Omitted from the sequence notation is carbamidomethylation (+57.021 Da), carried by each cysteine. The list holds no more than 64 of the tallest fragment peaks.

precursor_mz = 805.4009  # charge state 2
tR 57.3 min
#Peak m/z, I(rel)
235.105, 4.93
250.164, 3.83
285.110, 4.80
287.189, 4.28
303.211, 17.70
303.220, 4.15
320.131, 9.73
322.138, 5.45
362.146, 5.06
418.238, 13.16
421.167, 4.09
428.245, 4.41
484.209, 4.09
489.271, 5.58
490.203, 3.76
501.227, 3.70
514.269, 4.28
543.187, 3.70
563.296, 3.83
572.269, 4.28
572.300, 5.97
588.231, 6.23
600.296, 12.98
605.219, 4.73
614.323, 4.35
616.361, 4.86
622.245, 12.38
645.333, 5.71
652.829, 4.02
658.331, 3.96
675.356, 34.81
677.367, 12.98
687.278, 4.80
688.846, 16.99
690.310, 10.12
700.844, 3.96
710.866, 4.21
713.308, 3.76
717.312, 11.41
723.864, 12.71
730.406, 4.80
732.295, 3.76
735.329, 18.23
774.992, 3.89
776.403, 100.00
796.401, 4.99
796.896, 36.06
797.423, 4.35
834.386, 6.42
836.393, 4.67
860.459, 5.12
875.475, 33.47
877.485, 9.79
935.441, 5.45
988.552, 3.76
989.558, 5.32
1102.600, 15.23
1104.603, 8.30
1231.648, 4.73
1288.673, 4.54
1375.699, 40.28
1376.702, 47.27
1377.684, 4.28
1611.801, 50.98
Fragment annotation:
y2 +KR	303.211
y3 +D	418.238
y4 +A	489.271
y5 +W	675.356
y6 +T	776.403
y7 +V	875.475
y8 +L	988.552
y9 +N	1102.600
y10 +E	1231.648
y11 +G	1288.673
y12 +S	1375.699
y13^2+ +A	723.864
b2 +YA	235.105
b3 +S	322.138
b6 +GEN	622.245
b7 +L	735.329
b8 +V	834.386
b9 +T	935.441
y5-NH3	658.331
b5-H2O	490.203
b6-NH3	605.219
b7-H2O	717.312
precursor-H2O^2+	796.401
precursor-NH3^2+	796.896
y12 isotope	1376.702
Hits:
1) YASGENLVTWADKR | very strong
Mods: none; Molecular formula: C71H108N20O23; Theoretical neutral mass: 1608.7896 Da; Error: -1.5 ppm; Share of listed intensity explained: 63%; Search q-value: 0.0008; Measured neutral mass: 1608.787 Da

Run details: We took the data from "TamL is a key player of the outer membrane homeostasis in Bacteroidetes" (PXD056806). Species of origin: Flavobacterium johnsoniae. Sample conditions: medium: CYE medium. Proteolytic enzyme: trypsin. Run on timsTOF Pro.